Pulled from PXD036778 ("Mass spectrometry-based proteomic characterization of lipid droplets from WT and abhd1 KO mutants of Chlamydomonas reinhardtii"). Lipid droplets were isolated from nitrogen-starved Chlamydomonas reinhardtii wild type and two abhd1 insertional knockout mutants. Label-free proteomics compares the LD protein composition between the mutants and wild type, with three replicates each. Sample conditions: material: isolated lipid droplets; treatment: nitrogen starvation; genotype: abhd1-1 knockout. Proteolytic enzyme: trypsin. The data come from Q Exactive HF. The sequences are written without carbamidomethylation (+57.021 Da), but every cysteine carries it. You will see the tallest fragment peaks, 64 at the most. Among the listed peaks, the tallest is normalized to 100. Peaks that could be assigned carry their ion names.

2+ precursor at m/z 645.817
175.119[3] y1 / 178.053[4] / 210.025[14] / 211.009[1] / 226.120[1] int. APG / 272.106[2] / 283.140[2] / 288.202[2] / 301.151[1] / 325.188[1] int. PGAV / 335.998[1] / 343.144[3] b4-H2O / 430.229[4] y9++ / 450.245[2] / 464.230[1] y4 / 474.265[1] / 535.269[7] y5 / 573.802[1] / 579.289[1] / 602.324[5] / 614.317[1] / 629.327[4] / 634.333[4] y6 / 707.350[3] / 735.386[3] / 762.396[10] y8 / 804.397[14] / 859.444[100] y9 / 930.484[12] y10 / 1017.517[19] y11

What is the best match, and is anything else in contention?
  AAMSAPGAVAGMTR	99%

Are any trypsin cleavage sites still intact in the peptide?
Missed sites: 0.

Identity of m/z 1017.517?
m/z: 1017.517 | Ion: y11 | Description: the last 11 residues (SAPGAVAGMTR), charge 1+

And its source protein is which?
YdbS-like PH domain-containing protein (CHLRE_01g025350v5, A0A2K3E6F2), residues 94 to 107.